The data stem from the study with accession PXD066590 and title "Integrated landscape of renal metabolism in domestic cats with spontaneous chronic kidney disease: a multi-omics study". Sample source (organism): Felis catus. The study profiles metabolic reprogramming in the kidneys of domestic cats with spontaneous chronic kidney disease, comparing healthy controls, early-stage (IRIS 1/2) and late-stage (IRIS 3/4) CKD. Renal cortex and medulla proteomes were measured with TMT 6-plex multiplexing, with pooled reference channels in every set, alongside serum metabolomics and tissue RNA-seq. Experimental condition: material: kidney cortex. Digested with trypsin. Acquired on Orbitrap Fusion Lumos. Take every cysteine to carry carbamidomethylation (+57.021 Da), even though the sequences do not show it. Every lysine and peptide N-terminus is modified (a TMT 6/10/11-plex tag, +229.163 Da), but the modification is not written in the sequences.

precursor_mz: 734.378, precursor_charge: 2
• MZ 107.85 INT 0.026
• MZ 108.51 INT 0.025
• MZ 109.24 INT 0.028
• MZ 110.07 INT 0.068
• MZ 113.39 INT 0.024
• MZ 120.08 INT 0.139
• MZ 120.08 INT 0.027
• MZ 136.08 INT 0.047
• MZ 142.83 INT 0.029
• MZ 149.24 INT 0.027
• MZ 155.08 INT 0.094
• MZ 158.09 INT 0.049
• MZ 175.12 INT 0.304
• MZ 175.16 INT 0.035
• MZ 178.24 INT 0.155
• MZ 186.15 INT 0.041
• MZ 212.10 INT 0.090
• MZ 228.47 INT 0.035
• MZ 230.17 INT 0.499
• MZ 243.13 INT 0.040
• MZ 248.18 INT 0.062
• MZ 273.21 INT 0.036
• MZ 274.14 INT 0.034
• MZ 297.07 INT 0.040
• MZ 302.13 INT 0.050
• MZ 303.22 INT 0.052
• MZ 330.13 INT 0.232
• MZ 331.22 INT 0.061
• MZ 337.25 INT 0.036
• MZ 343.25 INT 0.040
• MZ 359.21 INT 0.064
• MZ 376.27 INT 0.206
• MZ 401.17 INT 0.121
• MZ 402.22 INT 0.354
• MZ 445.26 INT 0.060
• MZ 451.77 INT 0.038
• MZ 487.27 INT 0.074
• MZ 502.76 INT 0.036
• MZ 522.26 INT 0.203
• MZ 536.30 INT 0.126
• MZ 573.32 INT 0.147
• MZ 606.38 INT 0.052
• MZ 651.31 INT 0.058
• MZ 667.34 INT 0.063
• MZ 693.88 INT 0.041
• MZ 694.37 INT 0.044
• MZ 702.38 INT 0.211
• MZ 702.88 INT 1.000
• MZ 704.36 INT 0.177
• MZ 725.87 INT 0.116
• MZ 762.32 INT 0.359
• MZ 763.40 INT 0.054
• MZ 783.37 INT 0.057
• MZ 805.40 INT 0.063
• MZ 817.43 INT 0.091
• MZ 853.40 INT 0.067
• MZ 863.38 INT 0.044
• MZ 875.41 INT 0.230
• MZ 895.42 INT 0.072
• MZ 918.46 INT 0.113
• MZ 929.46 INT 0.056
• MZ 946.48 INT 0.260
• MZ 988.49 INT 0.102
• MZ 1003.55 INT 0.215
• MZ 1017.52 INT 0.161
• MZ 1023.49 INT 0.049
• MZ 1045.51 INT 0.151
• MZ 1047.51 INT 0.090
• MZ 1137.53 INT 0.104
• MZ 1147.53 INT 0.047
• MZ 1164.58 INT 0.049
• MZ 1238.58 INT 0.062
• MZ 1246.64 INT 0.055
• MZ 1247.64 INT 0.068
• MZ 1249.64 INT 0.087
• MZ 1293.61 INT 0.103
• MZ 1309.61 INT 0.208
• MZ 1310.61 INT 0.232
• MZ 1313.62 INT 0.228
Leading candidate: TNQMLEAFER
P(correct): 99%
PTMs: only the fixed ones | Bond coverage: 9 of 9 | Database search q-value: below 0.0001 | Source protein: N-acetylneuraminate lyase (NPL, A0ABI7WEC0) | Residues whose order the peaks leave open: none
Interpreted peaks: 120.08 [Imm-F]; 158.09 [y1-17]; 175.12 [y1]; 230.17 [whole tag]; 303.22 [a1]; 331.22 [b1]; 445.26 [b2]; 522.26 [y4]; 573.32 [b3]; 651.31 [y5]; 704.36 [b4]; 725.87 [parent-17^2]; 817.43 [b5]; 895.42 [y7]; 929.46 [b6-17]; 946.48 [b6]; 1017.52 [b7]; 1023.49 [y8]; 1137.53 [y9]; 1164.58 [b8]; 1293.61 [b9]